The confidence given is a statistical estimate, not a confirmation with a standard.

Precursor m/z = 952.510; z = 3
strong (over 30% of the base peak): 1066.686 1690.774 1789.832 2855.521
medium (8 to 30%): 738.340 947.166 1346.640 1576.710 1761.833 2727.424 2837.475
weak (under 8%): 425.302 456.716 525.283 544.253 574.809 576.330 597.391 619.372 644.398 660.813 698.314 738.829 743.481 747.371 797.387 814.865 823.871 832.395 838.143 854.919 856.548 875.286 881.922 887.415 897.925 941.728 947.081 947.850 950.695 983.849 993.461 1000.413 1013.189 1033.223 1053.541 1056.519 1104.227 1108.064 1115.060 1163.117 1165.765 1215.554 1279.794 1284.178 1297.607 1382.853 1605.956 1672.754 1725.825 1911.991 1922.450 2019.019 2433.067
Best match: KAVM(+15.99)DHVSDSFLETNVPLLVLIEAAK, probability 0.90
Modifications: oxidation on M4
Calculated mass: 2854.5150 Da
Explained intensity: 74%
Cleavages seen: 12 of 25
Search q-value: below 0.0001
From protein: Catenin alpha-1 (CTNNA1, P35221)
Protein positions: 384-409
Measured neutral mass: 2854.508 Da
Order not fixed by the main ion series: A2-V7, S8-L12, P17-L18, I22-E23, A24-K26
Interpreted peaks:
y6+: 644.40
y7+: 743.48
y8+: 856.55
y10+: 1066.69
y11+: 1165.77
y12+: 1279.79
y25+: 2727.42
b7+: 797.39
b12+: 1346.64
b13++: 738.34
b14+: 1576.71
b15+: 1690.77
b16+: 1789.83
b21++: 1163.12
b23++: 1284.18
y15-NH3+: 1605.96
b5-NH3+: 544.25
b11-H2O+: 1215.55
b15-H2O+: 1672.75
prec+: 2855.52

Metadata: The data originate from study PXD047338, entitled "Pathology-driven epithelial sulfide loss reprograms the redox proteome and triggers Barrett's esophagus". The analysed material came from Homo sapiens. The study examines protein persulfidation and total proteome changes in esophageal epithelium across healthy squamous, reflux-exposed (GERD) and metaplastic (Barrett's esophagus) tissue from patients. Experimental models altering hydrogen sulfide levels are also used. Sample details: material: esophageal biopsy. The digest was prepared with trypsin. Spectrometer: timsTOF Pro 2.